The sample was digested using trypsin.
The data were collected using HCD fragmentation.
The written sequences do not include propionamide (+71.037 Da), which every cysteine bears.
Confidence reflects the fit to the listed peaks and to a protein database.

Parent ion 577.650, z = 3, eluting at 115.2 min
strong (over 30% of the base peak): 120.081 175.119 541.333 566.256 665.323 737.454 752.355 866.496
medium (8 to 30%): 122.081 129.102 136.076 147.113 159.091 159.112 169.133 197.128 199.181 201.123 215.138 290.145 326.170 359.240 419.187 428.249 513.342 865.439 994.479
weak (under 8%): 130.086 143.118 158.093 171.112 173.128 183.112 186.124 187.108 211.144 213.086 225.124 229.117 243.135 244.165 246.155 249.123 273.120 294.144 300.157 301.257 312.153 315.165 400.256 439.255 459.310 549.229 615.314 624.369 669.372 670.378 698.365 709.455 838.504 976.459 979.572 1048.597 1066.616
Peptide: KGEIIPVEISVFEDR - 99%
Theoretical neutral mass: 1729.9251 Da
Backbone bonds with an ion: 12 of 14
Measured neutral mass: 1729.928 Da
Matched peaks: {"120.081": "immonium F", "158.093": "y1-17", "159.112": "SV-28 internal", "169.133": "PV-28 internal", "173.128": "IS-28 internal", "175.119": "y1", "183.112": "IS-18 internal", "186.124": "b2", "187.108": "SV internal", "197.128": "PV internal", "201.123": "IS internal", "211.144": "IP internal", "215.138": "EI-28 internal", "225.124": "EI-18 internal", "229.117": "VE internal", "243.135": "EI internal", "273.120": "y2-17", "290.145": "y2", "300.157": "GEI internal", "315.165": "b3", "326.170": "PVE internal", "400.256": "a4", "419.187": "y3", "428.249": "b4", "439.255": "IPVE internal", "513.342": "a5", "541.333": "b5", "549.229": "y4-17", "566.256": "y4", "665.323": "y5", "709.455": "a7", "737.454": "b7", "752.355": "y6", "838.504": "a8", "865.439": "y7", "866.496": "b8", "979.572": "b9", "994.479": "y8", "1048.597": "b10-18", "1066.616": "b10"}